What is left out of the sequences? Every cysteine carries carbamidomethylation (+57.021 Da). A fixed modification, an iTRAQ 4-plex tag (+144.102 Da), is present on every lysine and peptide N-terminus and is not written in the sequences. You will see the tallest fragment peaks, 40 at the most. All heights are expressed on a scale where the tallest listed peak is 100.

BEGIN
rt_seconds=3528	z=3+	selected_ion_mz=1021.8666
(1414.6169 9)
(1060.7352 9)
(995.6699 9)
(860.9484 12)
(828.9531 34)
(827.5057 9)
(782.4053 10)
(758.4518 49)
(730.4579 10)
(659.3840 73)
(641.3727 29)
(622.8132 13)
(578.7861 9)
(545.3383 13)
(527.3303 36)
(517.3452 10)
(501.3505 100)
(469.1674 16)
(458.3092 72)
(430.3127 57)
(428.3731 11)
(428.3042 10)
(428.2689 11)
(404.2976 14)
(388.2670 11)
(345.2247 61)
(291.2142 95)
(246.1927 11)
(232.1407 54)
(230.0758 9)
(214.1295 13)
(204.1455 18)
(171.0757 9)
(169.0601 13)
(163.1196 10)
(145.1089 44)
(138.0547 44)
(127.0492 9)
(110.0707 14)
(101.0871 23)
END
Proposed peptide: SLLSNVEGDNAVPM[+15.9949]QHNNRPTQPLK
P(correct): 99%
Close rivals: nothing close
Mods: oxidation on M14
Chemical formula: C124[13C]6H215N39[15N]2O42S
Precursor error: -1.0 ppm
Intensity explained: 76%
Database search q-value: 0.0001
Protein match: Carbonic anhydrase 1 (CA1, P00915)
Location: 229-253
Precursor neutral mass: 3062.578 Da
Residues whose order the peaks leave open: E7-V12, P13-R19, T21-Q22
Ions assigned:
m/z 110.0707: immonium H
m/z 145.1089: whole tag
m/z 204.1455: a1
m/z 230.0758: DN internal
m/z 232.1407: b1
m/z 291.2142: y1
m/z 345.2247: b2
m/z 404.2976: y2
m/z 430.3127: a3
m/z 458.3092: b3
m/z 501.3505: y3
m/z 517.3452: a4
m/z 527.3303: b4-H2O
m/z 545.3383: b4
m/z 641.3727: b5-H2O
m/z 659.3840: b5
m/z 730.4579: y5
m/z 758.4518: b6
m/z 827.5057: y6
m/z 828.9531: y13-CH4SO++
m/z 860.9484: y13++

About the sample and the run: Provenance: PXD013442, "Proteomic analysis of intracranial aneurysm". Biological source: Homo sapiens. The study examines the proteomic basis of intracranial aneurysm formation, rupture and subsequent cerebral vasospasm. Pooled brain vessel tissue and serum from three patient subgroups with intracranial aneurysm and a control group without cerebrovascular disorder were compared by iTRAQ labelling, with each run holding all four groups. Recorded for this sample: material: brain vessel tissue; groups in itraq mix: control and three intracranial aneurysm subgroups (pooled). Digestion enzyme: trypsin. How were the spectra acquired? On LTQ Orbitrap, using HCD.